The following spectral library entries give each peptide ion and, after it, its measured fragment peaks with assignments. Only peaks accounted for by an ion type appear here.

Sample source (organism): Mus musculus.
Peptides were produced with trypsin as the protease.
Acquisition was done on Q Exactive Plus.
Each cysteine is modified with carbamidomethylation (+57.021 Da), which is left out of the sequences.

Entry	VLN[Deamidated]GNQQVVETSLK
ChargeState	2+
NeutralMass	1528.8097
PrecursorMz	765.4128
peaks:
	Masse 129.102 Int. 13.20 [y1-H2O+]
	Masse 130.086 Int. 9.14 [y1-NH3+]
	Masse 147.112 Int. 16.28 [y1+]
	Masse 185.164 Int. 100.00 [a2+]
	Masse 213.159 Int. 38.11 [b2+]
	Masse 229.117 Int. 4.99 [internal LN[Deamidated]]
	Masse 243.108 Int. 3.70 [internal NQ]
	Masse 260.196 Int. 5.33 [y2+]
	Masse 286.141 Int. 3.47 [internal LN[Deamidated]G]
	Masse 287.098 Int. 12.08 [internal N[Deamidated]GN]
	Masse 328.186 Int. 14.33 [b3+]
	Masse 347.228 Int. 22.23 [y3+]
	Masse 400.183 Int. 2.99 [internal LN[Deamidated]GN]
	Masse 415.155 Int. 12.37 [internal N[Deamidated]GNQ]
	Masse 448.275 Int. 42.68 [y4+]
	Masse 482.223 Int. 4.27 [b5-NH3+]
	Masse 499.250 Int. 5.16 [b5+]
	Masse 507.286 Int. 3.98 [y9-H2O++]
	Masse 559.305 Int. 10.39 [y5-H2O+]
	Masse 577.318 Int. 55.57 [y5+]
	Masse 609.295 Int. 3.65 [b6-H2O+]
	Masse 676.386 Int. 78.08 [y6+]
	Masse 738.339 Int. 5.49 [b7-NH3+]
	Masse 755.371 Int. 2.97 [b7+]
	Masse 775.453 Int. 58.15 [y7+]
	Masse 837.412 Int. 4.11 [b8-NH3+]
	Masse 885.501 Int. 5.86 [y8-H2O+]
	Masse 886.479 Int. 20.65 [y8-NH3+]
	Masse 903.516 Int. 43.24 [y8+]
	Masse 1013.559 Int. 3.33 [y9-H2O+]
	Masse 1014.539 Int. 15.12 [y9-NH3+]
	Masse 1031.572 Int. 19.60 [y9+]
	Masse 1145.605 Int. 11.90 [y10+]
	Masse 1185.609 Int. 5.20 [y11-NH3+]
	Masse 1202.638 Int. 28.20 [y11+]
	Masse 1300.644 Int. 17.48 [y12-NH3+]
	Masse 1317.662 Int. 56.15 [y12+]
Certainty: 0.99